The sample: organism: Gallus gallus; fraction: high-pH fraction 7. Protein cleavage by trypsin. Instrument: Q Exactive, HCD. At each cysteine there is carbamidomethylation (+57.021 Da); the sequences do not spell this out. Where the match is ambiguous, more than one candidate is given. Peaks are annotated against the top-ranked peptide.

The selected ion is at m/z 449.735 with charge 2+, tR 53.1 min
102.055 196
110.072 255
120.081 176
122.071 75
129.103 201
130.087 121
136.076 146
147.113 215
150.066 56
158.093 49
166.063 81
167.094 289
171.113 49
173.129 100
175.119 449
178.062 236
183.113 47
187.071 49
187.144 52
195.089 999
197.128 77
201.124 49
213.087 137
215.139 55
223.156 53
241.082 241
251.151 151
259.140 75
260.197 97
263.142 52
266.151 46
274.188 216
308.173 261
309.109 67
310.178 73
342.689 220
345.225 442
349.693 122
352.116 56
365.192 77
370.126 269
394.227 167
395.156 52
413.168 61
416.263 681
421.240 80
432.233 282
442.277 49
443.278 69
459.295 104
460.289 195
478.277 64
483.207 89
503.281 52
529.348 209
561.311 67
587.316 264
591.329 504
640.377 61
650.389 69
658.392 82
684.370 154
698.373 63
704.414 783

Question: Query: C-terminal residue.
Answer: R = arginine.

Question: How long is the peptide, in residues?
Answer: Residues: 8.

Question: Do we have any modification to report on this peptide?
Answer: Yes, list cyclisation to pyroglutamate on the N-terminus.

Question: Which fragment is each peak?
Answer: 175.119 [y1]; 274.188 [y2]; 345.225 [y3]; 416.263 [y4]; 529.348 [y5]; 658.392 [y6]; 241.082 [b2]; 370.126 [b3]; 483.207 [b4]; 158.093 [y1-NH3]; 640.377 [y6-H2O]; 352.116 [b3-H2O]; 213.087 [a2]; 102.055 [imm(E)]

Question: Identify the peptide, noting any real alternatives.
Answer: (-17.03)-QEELAAVR
Chance of being right: 99%
Probably co-isolated: GHLMAITR [z=2] - 195.089 [b2]; 308.173 [b3]; 460.289 [y4]; 591.329 [y5]; 704.414 [y6]